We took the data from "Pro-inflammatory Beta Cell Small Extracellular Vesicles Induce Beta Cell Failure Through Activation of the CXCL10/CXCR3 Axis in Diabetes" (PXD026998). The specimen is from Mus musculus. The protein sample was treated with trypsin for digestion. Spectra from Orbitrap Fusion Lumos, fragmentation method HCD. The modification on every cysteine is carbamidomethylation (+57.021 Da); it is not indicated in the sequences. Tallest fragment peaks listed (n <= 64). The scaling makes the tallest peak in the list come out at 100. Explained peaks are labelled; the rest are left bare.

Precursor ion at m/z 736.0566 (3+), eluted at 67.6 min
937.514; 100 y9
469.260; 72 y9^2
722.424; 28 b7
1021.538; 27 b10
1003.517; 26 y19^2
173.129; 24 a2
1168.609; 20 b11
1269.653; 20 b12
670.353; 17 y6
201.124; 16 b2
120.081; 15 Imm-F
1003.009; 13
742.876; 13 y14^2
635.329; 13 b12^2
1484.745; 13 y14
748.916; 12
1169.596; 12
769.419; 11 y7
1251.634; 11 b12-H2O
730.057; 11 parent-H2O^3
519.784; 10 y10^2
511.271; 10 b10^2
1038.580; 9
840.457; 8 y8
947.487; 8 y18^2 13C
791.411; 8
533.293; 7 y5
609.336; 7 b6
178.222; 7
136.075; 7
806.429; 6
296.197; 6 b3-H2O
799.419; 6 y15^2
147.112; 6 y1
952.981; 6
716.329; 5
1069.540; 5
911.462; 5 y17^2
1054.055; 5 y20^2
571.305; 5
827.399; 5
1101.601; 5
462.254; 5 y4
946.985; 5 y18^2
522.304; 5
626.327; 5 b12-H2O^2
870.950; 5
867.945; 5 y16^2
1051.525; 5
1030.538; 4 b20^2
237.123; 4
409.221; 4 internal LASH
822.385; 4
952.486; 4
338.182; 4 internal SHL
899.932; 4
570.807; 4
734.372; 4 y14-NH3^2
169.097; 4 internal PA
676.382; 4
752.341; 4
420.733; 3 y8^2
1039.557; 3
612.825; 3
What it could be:
#1 VTLASHLPSDFTPAVHASLDK (confidence 99%)
Modifications: none
Calculated mass: 2205.1430 Da
Precursor error: +2.3 ppm
Matched intensity: 78%
Bonds covered: 16 of 20
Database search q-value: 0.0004
Protein match: Hemoglobin subunit alpha (HBA, P01966)
Measured neutral mass: 2205.148 Da
Stretches of unproven order: P8-D10, S18-D20